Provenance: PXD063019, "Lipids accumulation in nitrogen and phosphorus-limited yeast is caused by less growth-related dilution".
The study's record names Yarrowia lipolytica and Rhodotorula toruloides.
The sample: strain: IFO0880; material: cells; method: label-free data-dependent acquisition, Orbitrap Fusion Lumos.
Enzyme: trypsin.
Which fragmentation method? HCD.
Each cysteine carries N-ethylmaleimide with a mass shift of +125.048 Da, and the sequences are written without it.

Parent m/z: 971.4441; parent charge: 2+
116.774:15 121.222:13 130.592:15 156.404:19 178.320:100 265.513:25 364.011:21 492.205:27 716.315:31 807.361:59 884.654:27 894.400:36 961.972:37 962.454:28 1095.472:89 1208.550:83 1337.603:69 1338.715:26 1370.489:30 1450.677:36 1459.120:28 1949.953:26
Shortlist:
1. GFDTALEINSSPSTSMER - fairly high, 90%
Calculated monoisotopic mass: 1940.8786 Da | Precursor mass error: -2.5 ppm | Share of listed intensity explained: 51% | Cleavages seen: 6 of 17 | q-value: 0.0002 | Species: Rhodotorula toruloides | Neutral mass: 1940.874 Da
Matched peaks:
116.774 15 ?
121.222 13 ?
130.592 15 ?
156.404 19 ?
178.320 100 ?
265.513 25 ?
364.011 21 ?
492.205 27 b5
716.315 31 b7-H2O
807.361 59 y7
884.654 27 ?
894.400 36 y8
961.972 37 ?
962.454 28 ?
1095.472 89 y10
1208.550 83 y11
1337.603 69 y12
1338.715 26 ?
1370.489 30 ?
1450.677 36 y13
1459.120 28 ?
1949.953 26 ?